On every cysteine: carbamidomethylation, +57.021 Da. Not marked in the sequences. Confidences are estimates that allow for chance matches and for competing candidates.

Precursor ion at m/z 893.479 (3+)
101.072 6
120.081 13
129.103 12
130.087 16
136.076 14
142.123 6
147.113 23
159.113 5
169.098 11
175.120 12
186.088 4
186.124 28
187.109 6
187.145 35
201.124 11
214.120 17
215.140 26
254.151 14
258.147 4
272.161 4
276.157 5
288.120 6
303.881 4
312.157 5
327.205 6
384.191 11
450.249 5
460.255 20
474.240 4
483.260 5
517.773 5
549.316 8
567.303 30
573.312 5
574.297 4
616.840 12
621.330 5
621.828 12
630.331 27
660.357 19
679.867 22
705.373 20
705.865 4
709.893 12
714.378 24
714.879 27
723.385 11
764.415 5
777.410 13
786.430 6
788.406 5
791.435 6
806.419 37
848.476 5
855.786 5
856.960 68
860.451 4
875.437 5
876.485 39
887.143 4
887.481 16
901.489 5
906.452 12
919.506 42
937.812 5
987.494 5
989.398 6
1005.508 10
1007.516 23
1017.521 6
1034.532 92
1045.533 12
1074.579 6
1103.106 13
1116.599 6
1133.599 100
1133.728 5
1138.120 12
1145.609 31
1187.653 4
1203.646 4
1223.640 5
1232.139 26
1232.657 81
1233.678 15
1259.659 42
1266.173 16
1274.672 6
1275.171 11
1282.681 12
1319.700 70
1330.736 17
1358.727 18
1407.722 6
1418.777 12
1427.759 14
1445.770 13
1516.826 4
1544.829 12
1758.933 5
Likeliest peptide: LTGMAFRVPTANVSVVDLTCRLEK picked at isotope +1, probability 0.90
Molecular formula: C116H197N33O35S2; Calculated mass: 2676.4091 Da; Protein match: Glyceraldehyde-3-phosphate dehydrogenase (GAPDH, P04406); Organism: Homo sapiens; Measured neutral mass: 2677.415 Da (M+1 peak)
Peak labels:
| m/z | ion |
|---|---|
| 120.081 | Imm-F |
| 129.103 | y1-H2O |
| 130.087 | y1-NH3 |
| 147.113 | y1 |
| 159.113 | internal VS-CO |
| 169.098 | internal VS-H2O |
| 186.088 | internal AN |
| 186.124 | internal NV-CO |
| 187.109 | internal VS |
| 187.145 | a2 |
| 214.120 | internal NV |
| 215.140 | b2 |
| 254.151 | b3-H2O |
| 258.147 | y2-H2O |
| 272.161 | b3 |
| 276.157 | y2 |
| 384.191 | internal PTAN |
| 460.255 | y7^2+ |
| 474.240 | b5 |
| 483.260 | internal PTANV |
| 517.773 | y8^2+ |
| 567.303 | y9^2+ |
| 573.312 | b11^2+ |
| 616.840 | y10^2+ |
| 621.330 | b12-H2O^2+ |
| 621.828 | b12-NH3^2+ |
| 630.331 | b12^2+ |
| 660.357 | y11^2+ |
| 679.867 | b13^2+ |
| 705.373 | y5 |
| 709.893 | y12^2+ |
| 714.378 | b14-H2O^2+ |
| 714.879 | b14-NH3^2+ |
| 723.385 | b14^2+ |
| 764.415 | b15-NH3^2+ |
| 777.410 | b7 |
| 788.406 | y6-H2O |
| 806.419 | y6 |
| 876.485 | b8 |
| 887.143 | prec-H2O^3+ |
| 887.481 | prec-NH3^3+ |
| 901.489 | y16^2+ |
| 919.506 | y7 |
| 1017.521 | y8-NH3 |
| 1034.532 | y8 |
| 1074.579 | b10 |
| 1133.599 | y9 |
| 1138.120 | y20^2+ |
| 1145.609 | b11 |
| 1203.646 | y21^2+ |
| 1223.640 | y22-NH3^2+ |
| 1232.139 | y22^2+ |
| 1232.657 | y10 |
| 1259.659 | b12 |
| 1266.173 | b23^2+ |
| 1282.681 | y23^2+ |
| 1319.700 | y11 |
| 1330.736 | a13 |
| 1358.727 | b13 |
| 1418.777 | y12 |
| 1427.759 | b14-H2O |
| 1445.770 | b14 |
| 1516.826 | a15 |
| 1544.829 | b15 |
| 1758.933 | b17 |

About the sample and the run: The analysed material came from Homo sapiens. Digest: trypsin. Note that fragmentation was by HCD.